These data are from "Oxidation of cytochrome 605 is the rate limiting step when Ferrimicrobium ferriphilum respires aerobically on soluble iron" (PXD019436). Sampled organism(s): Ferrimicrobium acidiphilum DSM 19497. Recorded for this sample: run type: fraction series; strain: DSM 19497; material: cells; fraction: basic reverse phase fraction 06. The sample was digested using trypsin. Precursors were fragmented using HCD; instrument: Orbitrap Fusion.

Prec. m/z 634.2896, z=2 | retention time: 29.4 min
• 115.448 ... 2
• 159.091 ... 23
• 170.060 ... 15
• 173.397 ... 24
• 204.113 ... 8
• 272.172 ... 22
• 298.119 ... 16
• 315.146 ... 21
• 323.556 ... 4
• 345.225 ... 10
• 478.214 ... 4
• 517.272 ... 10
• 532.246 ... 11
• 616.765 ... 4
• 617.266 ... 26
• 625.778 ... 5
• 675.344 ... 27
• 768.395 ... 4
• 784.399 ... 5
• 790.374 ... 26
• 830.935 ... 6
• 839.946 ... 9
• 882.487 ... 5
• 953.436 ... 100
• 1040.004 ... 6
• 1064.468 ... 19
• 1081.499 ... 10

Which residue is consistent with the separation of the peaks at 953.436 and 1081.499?
A gap of 128.063 fits glutamine (Q), residue mass 128.059.

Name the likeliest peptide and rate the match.
#1 WQYDGTGDLGR (confidence 0.99)

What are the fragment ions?
y3 +LGR 345.225, y5 +GD 517.272, y7 +GT 675.344, y8 +D 790.374, y9 +Y 953.436, y10 +Q 1081.499, b2 +WQ 315.146, b3 +Y 478.214, y10-NH3 1064.468, y10-H2O^2+ 532.246, b2-NH3 298.119, p-NH3^2+ 625.778, imm. W 159.091

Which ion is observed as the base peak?
The peak at m/z 953.436 is y9: the last 9 residues (YDGTGDLGR), charge 1+.